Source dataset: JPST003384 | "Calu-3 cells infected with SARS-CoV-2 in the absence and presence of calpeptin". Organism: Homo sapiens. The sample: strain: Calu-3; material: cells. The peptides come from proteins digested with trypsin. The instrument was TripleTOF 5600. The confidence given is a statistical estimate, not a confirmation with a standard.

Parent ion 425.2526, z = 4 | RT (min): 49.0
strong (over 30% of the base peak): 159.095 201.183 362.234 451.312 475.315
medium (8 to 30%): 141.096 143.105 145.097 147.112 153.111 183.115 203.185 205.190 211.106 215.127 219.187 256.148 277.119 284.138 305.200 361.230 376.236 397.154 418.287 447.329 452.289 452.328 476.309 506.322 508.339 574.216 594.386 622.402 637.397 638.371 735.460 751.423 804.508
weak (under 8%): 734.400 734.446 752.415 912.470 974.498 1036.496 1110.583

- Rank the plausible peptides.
  [+304.2054]-GLFEVNPWK[+304.2054], near certain

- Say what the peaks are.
  b1 362.23; b2 475.32; y1 451.31; imm W 159.10; a2 447.33; b4 751.42; y2 637.40; a3 594.39; y3 734.45

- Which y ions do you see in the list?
  y1, y2 and y3.

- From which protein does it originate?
  Adipocyte plasma membrane-associated protein (APMAP, Q9HDC9), residues 171 to 179.